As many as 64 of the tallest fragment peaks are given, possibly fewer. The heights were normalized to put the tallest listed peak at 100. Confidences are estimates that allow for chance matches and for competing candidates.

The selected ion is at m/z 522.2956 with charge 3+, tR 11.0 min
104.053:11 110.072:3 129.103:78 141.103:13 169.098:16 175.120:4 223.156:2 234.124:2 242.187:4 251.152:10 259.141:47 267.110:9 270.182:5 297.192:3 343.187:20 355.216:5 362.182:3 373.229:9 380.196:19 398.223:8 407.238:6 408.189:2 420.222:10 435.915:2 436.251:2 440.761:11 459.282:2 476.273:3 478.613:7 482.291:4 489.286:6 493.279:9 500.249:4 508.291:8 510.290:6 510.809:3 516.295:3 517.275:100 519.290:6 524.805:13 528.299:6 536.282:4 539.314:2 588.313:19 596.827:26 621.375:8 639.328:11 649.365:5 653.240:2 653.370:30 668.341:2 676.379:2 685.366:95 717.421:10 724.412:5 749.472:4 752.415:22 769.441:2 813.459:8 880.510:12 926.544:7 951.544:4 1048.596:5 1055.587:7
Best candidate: MKLHELKPAPGSTR, 99%
Calculated mass: 1563.8555 Da
Mass error: +6.0 ppm
Matched intensity: 83%
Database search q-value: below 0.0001
Protein match: Large ribosomal subunit protein uL15 (rplO, A0A8S0X3J8)
Protein positions: 1-14
Measured neutral mass: 1563.865 Da
Residues the ladder does not order: G11-T13
Annotated peaks: 104.053 M immonium | 110.072 H immonium | 141.103 int PA-CO | 169.098 int PA | 175.120 y1 | 223.156 int LH-CO | 242.187 int KL | 251.152 int LH | 259.141 y5++ | 267.110 int HE | 297.192 int KPA | 343.187 y7++ | 355.216 b3-H2O | 362.182 int LHE-H2O | 373.229 b3 | 380.196 int LHE | 398.223 y11+++ | 407.238 y8++ | 420.222 y4 | 435.915 y12+++ | 436.251 y12+++ iso1 | 440.761 b7++ | 478.613 y13+++ | 482.291 a4 | 489.286 b8++ | 493.279 int LHEL | 500.249 y5-NH3 | 508.291 int KLHE | 510.290 b4 | 516.295 prec-H2O+++ | 517.275 y5 | 519.290 y10-H2O++ | 524.805 b9++ | 528.299 y10++ | 588.313 y6 | 596.827 y11++ | 639.328 b5 | 653.370 y12++ | 668.341 y7-NH3 | 685.366 y7 | 717.421 y13++ | 752.415 b6 | 813.459 y8 | 880.510 b7 | 926.544 y9 | 1048.596 b9 | 1055.587 y10

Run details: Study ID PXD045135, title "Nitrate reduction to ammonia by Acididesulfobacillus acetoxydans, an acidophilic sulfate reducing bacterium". Derived from Acididesulfobacillus acetoxydans. Experimental condition: strain: DSM 29876; material: cells; medium: anoxic basal medium with glycerol and yeast extract; time: mid-exponential phase; treatment: sulfate as electron acceptor (20 mM sulfate). For digestion, trypsin was used. Tandem mass spectra were obtained on Orbitrap Exploris 480 by means of HCD fragmentation.